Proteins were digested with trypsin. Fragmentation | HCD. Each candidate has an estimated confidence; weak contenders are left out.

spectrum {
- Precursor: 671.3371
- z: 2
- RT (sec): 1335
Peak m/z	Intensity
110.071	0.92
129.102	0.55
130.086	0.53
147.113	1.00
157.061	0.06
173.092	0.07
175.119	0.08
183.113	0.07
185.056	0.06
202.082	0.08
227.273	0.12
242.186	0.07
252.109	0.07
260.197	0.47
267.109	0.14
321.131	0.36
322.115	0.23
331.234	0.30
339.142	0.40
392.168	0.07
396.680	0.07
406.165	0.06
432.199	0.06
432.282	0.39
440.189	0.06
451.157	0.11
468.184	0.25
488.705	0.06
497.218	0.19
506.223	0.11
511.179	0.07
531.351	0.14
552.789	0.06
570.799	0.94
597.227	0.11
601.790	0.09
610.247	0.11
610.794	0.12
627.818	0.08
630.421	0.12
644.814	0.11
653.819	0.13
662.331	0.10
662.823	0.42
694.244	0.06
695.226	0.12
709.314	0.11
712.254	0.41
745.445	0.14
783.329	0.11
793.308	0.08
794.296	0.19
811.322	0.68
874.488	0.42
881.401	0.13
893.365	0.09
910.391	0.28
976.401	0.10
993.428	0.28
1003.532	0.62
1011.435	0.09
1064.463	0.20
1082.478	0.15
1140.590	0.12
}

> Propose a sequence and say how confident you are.
SNHEEDVVTALK
Chance of being right: 0.99
Other candidates: none

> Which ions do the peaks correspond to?
110.071 → immonium H
129.102 → y1-H2O
130.086 → y1-NH3
147.113 → y1
173.092 → int TA
185.056 → b2-NH3
202.082 → b2
242.186 → y2-H2O
252.109 → int NH
260.197 → y2
267.109 → int HE
321.131 → b3-H2O
322.115 → b3-NH3
331.234 → y3
339.142 → b3
406.165 → b7(2+)
432.282 → y4
440.189 → a4
451.157 → b4-NH3
468.184 → b4
497.218 → b9-H2O(2+)
506.223 → b9(2+)
511.179 → int HEED
531.351 → y5
570.799 → y10(2+)
597.227 → b5
627.818 → y11(2+)
630.421 → y6
662.331 → p-H2O(2+)
662.823 → p-NH3(2+)
694.244 → b6-H2O
695.226 → b6-NH3
712.254 → b6
745.445 → y7
783.329 → a7
793.308 → b7-H2O
794.296 → b7-NH3
811.322 → b7
874.488 → y8
893.365 → b8-NH3
910.391 → b8
993.428 → b9-H2O
1003.532 → y9
1011.435 → b9
1064.463 → b10-H2O
1082.478 → b10
1140.590 → y10

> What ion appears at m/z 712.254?
m/z 712.254 is b6: the first 6 residues (SNHEED), charge 1+.